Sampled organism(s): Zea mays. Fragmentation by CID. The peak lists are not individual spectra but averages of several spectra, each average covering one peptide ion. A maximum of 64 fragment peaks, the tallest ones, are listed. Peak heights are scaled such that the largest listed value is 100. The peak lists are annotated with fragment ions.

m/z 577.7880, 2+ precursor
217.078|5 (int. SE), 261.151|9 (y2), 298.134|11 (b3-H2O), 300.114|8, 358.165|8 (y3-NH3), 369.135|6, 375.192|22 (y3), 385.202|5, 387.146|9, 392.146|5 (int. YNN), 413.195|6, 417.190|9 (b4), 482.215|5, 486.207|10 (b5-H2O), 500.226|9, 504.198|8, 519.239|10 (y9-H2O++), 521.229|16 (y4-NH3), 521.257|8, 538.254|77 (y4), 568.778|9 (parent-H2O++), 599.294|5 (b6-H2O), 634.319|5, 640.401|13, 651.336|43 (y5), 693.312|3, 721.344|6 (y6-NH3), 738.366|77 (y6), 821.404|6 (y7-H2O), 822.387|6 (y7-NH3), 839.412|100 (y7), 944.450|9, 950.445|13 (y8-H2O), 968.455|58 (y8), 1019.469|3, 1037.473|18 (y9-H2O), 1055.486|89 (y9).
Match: VSETSIYNNK
Match probability: 99%
Other candidates: none
Molecular formula: C49H79N13O19
Calculated monoisotopic mass: 1153.5615 Da